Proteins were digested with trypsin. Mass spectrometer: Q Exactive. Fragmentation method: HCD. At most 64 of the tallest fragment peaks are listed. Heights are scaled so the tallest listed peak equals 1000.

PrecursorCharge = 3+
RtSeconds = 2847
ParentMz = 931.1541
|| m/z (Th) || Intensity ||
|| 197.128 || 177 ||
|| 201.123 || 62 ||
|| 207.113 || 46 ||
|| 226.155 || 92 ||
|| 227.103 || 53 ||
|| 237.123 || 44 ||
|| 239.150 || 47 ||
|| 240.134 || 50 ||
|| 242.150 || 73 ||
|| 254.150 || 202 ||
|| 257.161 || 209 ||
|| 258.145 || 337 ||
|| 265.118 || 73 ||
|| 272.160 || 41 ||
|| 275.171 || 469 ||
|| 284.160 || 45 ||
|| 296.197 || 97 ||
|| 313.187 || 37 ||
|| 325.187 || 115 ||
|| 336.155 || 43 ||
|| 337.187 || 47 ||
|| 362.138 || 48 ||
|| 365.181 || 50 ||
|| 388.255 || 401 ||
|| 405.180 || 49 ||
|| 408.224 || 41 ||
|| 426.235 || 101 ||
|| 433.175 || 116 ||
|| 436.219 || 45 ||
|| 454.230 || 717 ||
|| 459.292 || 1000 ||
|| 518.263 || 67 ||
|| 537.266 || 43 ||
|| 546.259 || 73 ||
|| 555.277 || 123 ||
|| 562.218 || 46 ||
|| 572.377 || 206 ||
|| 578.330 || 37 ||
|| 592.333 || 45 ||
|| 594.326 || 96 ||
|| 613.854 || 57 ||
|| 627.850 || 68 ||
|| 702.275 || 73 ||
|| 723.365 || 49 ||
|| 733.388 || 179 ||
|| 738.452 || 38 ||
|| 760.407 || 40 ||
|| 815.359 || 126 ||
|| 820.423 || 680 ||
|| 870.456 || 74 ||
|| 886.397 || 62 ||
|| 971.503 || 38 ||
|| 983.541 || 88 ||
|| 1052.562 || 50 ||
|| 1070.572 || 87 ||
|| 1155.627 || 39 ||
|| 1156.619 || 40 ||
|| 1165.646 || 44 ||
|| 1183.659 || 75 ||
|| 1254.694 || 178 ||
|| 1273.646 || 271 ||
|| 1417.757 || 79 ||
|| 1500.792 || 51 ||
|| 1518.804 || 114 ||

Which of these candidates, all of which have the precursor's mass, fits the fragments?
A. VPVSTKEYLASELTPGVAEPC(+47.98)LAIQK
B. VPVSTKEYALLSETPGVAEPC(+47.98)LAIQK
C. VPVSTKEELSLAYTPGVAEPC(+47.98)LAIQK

C = VPVSTKEELSLAYTPGVAEPC(+47.98)LAIQK.

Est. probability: 0.90
Interpreted peaks:
y2 +QK 275.171
y3 +I 388.255
y4 +A 459.292
y5 +L 572.377
y6 +C(+47.98) 723.365
y7 +P 820.423
y12 1273.646
b2 +VP 197.128
b3 +V 296.197
b8 870.456
b9 +L 983.541
b10 +S 1070.572
b11 +L 1183.659
b11 2+ 592.333
b12 +A 1254.694
b12 2+ 627.850
b13 +Y 1417.757
b14 +T 1518.804
y2-H2O 257.161
y2-NH3 258.145
b10-H2O 1052.562
b11-H2O 1165.646
b14-H2O 1500.792
internal-LS 201.123
internal-EP 227.103
internal-YT-CO 237.123
internal-IQ 242.150
internal-PGV 254.150
internal-YT 265.118
internal-SLA 272.160
internal-PVS 284.160
internal-AIQ 313.187
internal-PGVA 325.187
internal-AYT 336.155
internal-PC(+47.98)L 362.138
internal-PC(+47.98)LA 433.175
internal-PGVAE 454.230
internal-PC(+47.98)LAI 546.259